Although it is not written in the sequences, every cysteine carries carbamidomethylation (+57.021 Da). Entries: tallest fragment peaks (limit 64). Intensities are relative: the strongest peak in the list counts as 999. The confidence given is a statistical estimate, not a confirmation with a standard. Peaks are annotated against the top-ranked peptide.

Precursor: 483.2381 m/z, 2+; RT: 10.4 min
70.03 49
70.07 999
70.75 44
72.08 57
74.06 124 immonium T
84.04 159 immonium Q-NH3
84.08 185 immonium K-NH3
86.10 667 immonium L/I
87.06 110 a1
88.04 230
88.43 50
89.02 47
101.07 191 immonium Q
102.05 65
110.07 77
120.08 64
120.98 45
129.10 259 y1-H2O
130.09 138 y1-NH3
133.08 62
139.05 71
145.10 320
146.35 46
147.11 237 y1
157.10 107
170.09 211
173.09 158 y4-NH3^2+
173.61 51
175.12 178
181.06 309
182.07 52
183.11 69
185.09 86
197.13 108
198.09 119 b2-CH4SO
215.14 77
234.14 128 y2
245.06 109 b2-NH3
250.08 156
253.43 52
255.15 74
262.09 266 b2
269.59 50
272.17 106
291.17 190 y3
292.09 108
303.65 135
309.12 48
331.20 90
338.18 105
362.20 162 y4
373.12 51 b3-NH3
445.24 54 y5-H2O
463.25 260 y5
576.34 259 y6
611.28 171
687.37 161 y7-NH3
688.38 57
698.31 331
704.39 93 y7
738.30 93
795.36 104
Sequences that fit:
* NM(+15.99)QLTAGSK | confident, 99%
Mods: oxidation on M2 | Elemental formula: C38H68N12O15S | Calculated monoisotopic mass: 964.4648 Da | Explained intensity: 44% | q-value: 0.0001 | Organism: Homo sapiens | Measured neutral mass: 964.462 Da

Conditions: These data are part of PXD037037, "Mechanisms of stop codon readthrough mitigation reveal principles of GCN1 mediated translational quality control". The study covers Caenorhabditis elegans and Homo sapiens. Proteins were cut into peptides with trypsin. How were the spectra acquired? On Q Exactive HF, using HCD.